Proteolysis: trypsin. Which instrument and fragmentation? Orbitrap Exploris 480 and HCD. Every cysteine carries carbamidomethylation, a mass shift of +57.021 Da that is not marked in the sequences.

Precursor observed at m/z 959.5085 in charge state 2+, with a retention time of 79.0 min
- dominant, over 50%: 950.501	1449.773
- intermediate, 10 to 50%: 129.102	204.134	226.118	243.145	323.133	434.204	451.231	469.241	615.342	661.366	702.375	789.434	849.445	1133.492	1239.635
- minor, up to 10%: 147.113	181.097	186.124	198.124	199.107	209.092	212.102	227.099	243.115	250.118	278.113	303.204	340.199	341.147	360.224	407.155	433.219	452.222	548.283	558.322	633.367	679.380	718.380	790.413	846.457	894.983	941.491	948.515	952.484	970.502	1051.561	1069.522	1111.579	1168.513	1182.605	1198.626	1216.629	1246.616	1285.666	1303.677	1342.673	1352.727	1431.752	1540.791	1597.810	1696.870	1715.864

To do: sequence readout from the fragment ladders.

The precursor ion (m/z 959.5085, charge 2+) has a neutral mass of 1917.002 Da.

Stepping through the y ions from the C-terminus, beginning from water plus a proton (19.018):
y1 147.113: +128.095 = K
y2 204.134: +57.021 = G
y3 303.204: +99.070 = V
y4 360.224: +57.020 = G
y6 558.322: +198.098 = a gap that may be P + T (this step gives no order)
y7 615.342: +57.020 = G
y8 702.375: +87.033 = S
y9 849.445: +147.070 = F
y10 948.515: +99.070 = V
y11 1111.579: +163.064 = Y
y12 1182.605: +71.026 = A
y13 1239.635: +57.030 = G
y14 1352.727: +113.092 = L/I
y15 1449.773: +97.046 = P
Mass difference, last y ion to MH+: 468.24 = a gap (residues unknown)

b ladder, starting at 1.007 for a proton, read from the N-terminus:
b2 227.099: +226.092 = a gap that may be E + P (this step gives no order)
b3 341.147: +114.048 = N
b4 469.241: +128.094 = K
b6 679.380: +210.139 = a gap that may be L/I + P (this step gives no order)
b 970.502: +291.122 = a gap that may be Q + Y (this step gives no order)
b 1216.629: +246.127 = a gap that may be F + V (this step gives no order)
b 1303.677: +87.048 = S

Putting the steps together: <gap 226.092>NKPLGAYVFSG<gap 198.098>GVGK. This is not a full sequence. Each L may be isoleucine.

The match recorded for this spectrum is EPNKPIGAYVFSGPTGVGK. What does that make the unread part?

226.092 Da is EP, whose residues add up to 226.095.
198.098 Da is PT, whose residues add up to 198.100.
Whole peptide: calculated 1917.000 Da, measured 1917.002.

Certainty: firm
Annotated peaks:
129.10	y1-H2O
147.11	y1
186.12	y2-H2O
199.11	a2
204.13	y2
209.09	b2-H2O
212.10	internal PN
227.10	b2
243.15	internal NK
303.20	y3
323.13	b3-H2O
340.20	internal PNK
341.15	b3
360.22	y4
451.23	b4-H2O
452.22	b4-NH3
469.24	b4
548.28	b5-H2O
558.32	y6
615.34	y7
661.37	b6-H2O
679.38	b6
702.38	y8
718.38	b7-H2O
789.43	y16^2+
790.41	b8-NH3
846.46	y17^2+
849.45	y9
894.98	y18^2+
948.52	y10
950.50	precursor-H2O^2+
952.48	b9-H2O
970.50	b9
1051.56	b10-H2O
1111.58	y11
1182.61	y12
1198.63	b11-H2O
1216.63	b11
1239.64	y13
1285.67	b12-H2O
1303.68	b12
1342.67	b13-H2O
1352.73	y14
1431.75	y15-H2O
1449.77	y15
1540.79	b15-H2O
1597.81	b16-H2O
1696.87	b17-H2O